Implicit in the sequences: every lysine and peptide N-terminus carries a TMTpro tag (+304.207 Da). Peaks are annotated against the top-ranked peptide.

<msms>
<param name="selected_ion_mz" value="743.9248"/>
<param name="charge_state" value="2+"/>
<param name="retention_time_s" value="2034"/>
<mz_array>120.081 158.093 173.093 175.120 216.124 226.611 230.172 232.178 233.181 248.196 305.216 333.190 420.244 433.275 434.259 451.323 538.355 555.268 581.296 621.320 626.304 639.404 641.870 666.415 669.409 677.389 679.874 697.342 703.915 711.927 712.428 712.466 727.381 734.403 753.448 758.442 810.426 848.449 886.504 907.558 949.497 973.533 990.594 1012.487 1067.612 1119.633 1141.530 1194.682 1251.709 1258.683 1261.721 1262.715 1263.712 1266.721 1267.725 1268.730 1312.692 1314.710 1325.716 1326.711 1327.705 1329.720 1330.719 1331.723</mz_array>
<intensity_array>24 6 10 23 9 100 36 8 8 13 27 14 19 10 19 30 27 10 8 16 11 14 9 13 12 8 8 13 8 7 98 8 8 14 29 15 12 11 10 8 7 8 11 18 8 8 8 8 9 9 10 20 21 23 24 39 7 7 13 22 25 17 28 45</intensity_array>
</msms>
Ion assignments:
m/z 305.216: whole tag
m/z 420.244: b1
m/z 451.323: y1
m/z 538.355: y2
m/z 621.320: b3
m/z 639.404: y3
m/z 734.403: b4
m/z 753.448: y4
m/z 848.449: b5
m/z 949.497: b6
m/z 1067.612: y7
Putative peptide: DNSINTSK, near certain, 99%
Mods: only the fixed ones
Mass error: +4.5 ppm
Explained intensity: 18%
Backbone bonds with an ion: 6 of 7
Order not shown by the fragments: N2-S3

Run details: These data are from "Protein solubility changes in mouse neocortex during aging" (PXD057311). The sample material stems from Mus musculus. Experimental condition: run type: fraction series; material: neocortex; fraction: basic pH fraction 64. Proteolytic enzyme: trypsin. Mass spectrometer Orbitrap Exploris 480, fragmentation HCD.